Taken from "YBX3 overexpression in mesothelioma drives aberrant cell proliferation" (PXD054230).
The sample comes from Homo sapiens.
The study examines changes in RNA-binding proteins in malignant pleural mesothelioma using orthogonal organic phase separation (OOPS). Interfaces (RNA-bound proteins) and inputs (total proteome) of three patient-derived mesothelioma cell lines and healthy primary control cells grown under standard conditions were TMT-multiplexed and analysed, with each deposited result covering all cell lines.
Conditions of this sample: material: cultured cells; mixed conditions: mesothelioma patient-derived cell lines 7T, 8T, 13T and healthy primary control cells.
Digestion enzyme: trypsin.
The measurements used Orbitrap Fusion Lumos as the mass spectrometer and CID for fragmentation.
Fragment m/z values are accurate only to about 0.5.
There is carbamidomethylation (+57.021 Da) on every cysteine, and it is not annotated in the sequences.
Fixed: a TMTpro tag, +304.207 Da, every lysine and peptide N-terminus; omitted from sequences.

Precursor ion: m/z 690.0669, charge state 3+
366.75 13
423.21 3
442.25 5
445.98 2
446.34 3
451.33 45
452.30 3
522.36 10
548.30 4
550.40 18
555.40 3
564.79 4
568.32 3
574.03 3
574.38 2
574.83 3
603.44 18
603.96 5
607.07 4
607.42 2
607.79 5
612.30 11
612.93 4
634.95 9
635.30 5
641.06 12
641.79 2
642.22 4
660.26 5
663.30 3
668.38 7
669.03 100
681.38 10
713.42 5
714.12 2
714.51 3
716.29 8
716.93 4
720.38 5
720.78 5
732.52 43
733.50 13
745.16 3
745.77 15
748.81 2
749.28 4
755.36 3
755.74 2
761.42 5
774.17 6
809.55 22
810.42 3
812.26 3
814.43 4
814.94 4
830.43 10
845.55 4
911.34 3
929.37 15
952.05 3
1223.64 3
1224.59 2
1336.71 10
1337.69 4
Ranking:
1) SGLDSVSSWLPLAK - 99%
PTMs: only the fixed ones; Elemental formula: C82[13C]14H156N18[15N]4O27; Explained intensity: 56%; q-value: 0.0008; Source protein: Alpha- and gamma-adaptin-binding protein p34 (AAGAB, Q6PD74); Neutral mass: 2067.179 Da
Peak identities: y4++ 366.75, y1 451.33, y1 13C 452.30, y2 522.36, y8++ or b9-H2O++ 603.44, b9++ 612.30, b10++ 669.03, y4 732.52, y4 13C 733.50, b13++ 809.55, y13-NH3++ or y13-H2O++ 830.43, y5 845.55, b9 1223.64, b9 13C 1224.59, b10 1336.71, b10 13C 1337.69